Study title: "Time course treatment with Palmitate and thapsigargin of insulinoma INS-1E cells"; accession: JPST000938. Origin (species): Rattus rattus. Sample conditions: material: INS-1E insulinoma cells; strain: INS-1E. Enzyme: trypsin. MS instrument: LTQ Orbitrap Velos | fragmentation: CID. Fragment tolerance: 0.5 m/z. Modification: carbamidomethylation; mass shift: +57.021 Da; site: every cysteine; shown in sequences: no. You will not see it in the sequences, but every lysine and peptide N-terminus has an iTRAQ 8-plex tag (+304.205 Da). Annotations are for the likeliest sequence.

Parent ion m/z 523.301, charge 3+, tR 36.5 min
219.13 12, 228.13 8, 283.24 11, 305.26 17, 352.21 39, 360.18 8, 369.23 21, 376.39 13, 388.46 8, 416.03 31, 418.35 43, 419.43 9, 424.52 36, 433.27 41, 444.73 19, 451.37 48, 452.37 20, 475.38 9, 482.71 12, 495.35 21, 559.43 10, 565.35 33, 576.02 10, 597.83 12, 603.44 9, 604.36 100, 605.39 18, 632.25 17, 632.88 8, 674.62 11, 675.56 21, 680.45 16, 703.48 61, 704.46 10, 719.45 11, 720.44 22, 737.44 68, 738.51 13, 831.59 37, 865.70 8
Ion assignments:
* 451.37 = y1
* 565.35 = y2
* 283.24 = y2 2+
* 680.45 = y3
* 737.44 = y4
* 369.23 = y4 2+
* 865.70 = y5
* 433.27 = y5 2+
* 482.71 = y6 2+
* 576.02 = y8 2+
* 418.35 = b1
* 475.38 = b2
* 604.36 = b3
* 703.48 = b4
* 352.21 = b4 2+
* 831.59 = b5
* 444.73 = b6 2+
* 559.43 = b8 2+
* 719.45 = y4-H2O
* 720.44 = y4-NH3
* 419.43 = b1 13C
* 452.37 = y1 13C
* 605.39 = b3 13C
* 704.46 = b4 13C
* 738.51 = y4 13C
First choice: LGEVQGDNK (near certain)
Mods: only the fixed ones; Calculated monoisotopic mass: 1566.8827 Da; Matched intensity: 75%; Bond coverage: 8 of 8; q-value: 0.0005; Measured neutral mass: 1566.881 Da; Residues whose order the peaks leave open: none